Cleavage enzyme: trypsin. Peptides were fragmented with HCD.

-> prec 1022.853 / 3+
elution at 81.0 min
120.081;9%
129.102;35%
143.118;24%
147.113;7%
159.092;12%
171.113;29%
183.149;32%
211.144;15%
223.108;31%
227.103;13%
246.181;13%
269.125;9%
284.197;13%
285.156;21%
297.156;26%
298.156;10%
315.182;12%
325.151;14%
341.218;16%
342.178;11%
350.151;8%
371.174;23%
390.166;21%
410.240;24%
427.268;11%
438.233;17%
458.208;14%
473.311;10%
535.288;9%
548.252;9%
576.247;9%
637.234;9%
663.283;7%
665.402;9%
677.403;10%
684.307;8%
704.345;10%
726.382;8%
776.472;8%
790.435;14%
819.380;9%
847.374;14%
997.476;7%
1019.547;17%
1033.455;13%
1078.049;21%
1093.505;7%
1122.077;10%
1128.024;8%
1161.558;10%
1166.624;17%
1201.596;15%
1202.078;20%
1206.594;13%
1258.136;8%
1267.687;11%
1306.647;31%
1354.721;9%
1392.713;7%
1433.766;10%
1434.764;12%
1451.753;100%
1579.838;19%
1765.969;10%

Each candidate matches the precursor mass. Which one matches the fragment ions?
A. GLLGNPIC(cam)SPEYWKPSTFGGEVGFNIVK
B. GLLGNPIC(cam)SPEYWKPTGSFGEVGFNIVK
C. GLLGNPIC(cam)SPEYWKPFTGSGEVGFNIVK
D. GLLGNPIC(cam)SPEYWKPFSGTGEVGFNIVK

Option A, GLLGNPIC(cam)SPEYWKPSTFGGEVGFNIVK. Matched b and y fragment ions: 21 for A, 18 for B, 18 for C and 18 for D.

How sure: high
Assignments: 120.08 imm(F); 129.10 y1-H2O; 143.12 a2; 147.11 y1; 159.09 imm(W); 171.11 b2; 183.15 int. PI-CO; 211.14 int. PI; 227.10 int. PE; 246.18 y2; 269.13 int. GNP; 284.20 b3; 285.16 int. LGN; 315.18 int. WK; 341.22 b4; 350.15 int. YW; 371.17 int. PIC(cam); 390.17 int. PEY; 438.23 b5-NH3; 458.21 int. PIC(cam)S; 473.31 y4; 535.29 b6-NH3; 576.25 int. PEYW; 665.40 b7; 677.40 y6; 684.31 int. PIC(cam)SPE; 704.35 int. PEYWK; 726.38 y14^2+; 776.47 y7; 790.44 y15^2+; 1019.55 y10; 1078.05 y19^2+; 1166.62 y11; 1201.60 y21^2+; 1258.14 y22^2+; 1267.69 y12; 1306.65 y23^2+; 1354.72 y13; 1433.77 y14-H2O; 1434.76 y14-H2O 13C; 1451.75 y14; 1579.84 y15